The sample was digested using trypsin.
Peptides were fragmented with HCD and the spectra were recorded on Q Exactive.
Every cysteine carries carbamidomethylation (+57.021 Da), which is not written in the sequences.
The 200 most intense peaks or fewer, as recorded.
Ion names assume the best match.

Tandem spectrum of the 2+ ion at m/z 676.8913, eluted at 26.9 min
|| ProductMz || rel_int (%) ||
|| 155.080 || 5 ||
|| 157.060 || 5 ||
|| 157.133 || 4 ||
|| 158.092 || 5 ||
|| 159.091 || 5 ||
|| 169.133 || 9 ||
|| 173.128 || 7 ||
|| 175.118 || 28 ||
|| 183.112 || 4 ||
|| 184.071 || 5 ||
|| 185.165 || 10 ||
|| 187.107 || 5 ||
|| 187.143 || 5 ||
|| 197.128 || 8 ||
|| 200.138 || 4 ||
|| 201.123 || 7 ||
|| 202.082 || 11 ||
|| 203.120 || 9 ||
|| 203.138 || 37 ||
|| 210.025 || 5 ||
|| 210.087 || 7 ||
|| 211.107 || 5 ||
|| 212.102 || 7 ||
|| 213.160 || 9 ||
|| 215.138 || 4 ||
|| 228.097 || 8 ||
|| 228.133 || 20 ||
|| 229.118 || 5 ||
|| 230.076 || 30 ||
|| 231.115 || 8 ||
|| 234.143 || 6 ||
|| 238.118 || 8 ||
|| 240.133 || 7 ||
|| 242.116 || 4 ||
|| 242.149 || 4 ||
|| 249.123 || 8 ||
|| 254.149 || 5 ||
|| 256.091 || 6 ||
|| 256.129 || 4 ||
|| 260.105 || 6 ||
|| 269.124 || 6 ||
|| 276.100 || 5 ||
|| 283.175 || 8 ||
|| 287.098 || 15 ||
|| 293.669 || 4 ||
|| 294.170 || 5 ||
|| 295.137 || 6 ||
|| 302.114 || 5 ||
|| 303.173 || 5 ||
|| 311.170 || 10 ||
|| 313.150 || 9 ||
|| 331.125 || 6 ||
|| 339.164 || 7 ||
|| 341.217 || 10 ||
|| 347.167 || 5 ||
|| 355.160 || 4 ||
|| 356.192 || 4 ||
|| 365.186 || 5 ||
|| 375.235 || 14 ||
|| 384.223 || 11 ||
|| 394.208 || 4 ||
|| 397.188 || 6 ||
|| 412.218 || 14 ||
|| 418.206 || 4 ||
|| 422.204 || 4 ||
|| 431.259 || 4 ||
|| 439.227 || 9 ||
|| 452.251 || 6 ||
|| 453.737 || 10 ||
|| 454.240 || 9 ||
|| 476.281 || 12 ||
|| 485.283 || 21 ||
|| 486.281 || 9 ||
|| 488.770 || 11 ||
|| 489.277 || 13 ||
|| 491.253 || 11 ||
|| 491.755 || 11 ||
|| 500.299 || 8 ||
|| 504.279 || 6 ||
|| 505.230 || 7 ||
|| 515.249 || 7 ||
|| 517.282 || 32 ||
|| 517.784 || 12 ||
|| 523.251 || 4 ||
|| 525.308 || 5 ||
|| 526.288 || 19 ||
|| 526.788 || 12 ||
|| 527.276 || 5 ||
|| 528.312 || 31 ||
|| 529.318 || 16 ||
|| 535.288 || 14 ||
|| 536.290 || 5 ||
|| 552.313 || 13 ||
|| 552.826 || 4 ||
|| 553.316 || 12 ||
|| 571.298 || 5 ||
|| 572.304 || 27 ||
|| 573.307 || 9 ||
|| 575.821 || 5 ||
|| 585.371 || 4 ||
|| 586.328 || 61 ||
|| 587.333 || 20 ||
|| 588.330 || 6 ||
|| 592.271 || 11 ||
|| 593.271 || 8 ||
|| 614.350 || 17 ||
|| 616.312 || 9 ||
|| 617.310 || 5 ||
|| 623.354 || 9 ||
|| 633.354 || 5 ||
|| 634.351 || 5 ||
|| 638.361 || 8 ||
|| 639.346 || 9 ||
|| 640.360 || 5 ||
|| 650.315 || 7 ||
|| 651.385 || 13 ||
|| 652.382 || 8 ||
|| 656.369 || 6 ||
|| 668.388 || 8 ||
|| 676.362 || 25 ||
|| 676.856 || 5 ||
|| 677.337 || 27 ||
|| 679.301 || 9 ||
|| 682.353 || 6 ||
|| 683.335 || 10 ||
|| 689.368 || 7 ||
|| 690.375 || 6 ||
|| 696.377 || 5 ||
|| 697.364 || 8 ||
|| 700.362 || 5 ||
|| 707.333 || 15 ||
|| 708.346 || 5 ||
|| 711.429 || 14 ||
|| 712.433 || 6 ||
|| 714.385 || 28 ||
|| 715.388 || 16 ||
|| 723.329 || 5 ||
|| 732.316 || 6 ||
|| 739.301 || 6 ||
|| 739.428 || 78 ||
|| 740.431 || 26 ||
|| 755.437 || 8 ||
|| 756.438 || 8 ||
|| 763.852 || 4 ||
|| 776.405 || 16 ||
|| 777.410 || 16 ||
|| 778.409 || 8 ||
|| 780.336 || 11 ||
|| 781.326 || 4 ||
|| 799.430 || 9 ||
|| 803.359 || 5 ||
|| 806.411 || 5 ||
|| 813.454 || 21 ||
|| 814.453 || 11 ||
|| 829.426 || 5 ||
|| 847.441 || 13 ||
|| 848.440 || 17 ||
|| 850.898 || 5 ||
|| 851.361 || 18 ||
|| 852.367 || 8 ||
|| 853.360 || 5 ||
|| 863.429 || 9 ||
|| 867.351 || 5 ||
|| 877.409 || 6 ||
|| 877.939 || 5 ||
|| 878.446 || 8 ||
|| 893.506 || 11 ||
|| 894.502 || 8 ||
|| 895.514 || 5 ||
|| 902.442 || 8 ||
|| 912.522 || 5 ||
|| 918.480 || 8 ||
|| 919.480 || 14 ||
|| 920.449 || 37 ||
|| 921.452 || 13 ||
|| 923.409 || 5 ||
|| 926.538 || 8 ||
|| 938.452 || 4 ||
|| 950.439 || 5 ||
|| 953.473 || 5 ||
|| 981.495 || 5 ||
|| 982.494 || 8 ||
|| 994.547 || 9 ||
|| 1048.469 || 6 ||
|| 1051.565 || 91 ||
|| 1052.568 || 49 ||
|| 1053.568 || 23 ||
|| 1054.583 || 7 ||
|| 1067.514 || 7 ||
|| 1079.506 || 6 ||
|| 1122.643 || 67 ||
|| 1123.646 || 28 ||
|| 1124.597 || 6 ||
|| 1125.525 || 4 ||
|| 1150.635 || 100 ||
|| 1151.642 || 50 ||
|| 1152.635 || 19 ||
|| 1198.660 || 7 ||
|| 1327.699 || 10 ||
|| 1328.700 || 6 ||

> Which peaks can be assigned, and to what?
y2	203.138
y7	614.350
b2	231.115
b4	500.299
b6	668.388
b7	739.428
b9	893.506
b10	994.547
b11	1051.565
b11(2+)	526.288
b12	1150.635
b12(2+)	575.821
y4-H2O	341.217
y12-H2O(2+)	552.826
b10-H2O(2+)	488.770
b11-H2O(2+)	517.282
b13-H2O(2+)	623.354
a2	203.120
a7	711.429
a12	1122.643
PGT-H2O internal	238.118
PAA internal	240.133
PGT internal	256.129
PGTG internal	313.150
PAAPG internal	394.208
PGTGV internal	412.218
b11-H2O(2+) isotope	517.784
b11(2+) isotope	526.788
a7 isotope	712.433
b7 isotope	740.431
b11 isotope	1052.568
b11 2nd isotope	1053.568
a12 isotope	1123.646
b12 isotope	1151.642

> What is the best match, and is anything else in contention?
VMLRPAAPGTGVIA
Chance of being right: 99%

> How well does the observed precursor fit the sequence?
+2.6 ppm, based on a calculated m/z of 676.8896.

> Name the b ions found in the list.
b2, b4, b6, b7, b9, b10, b11 and b12.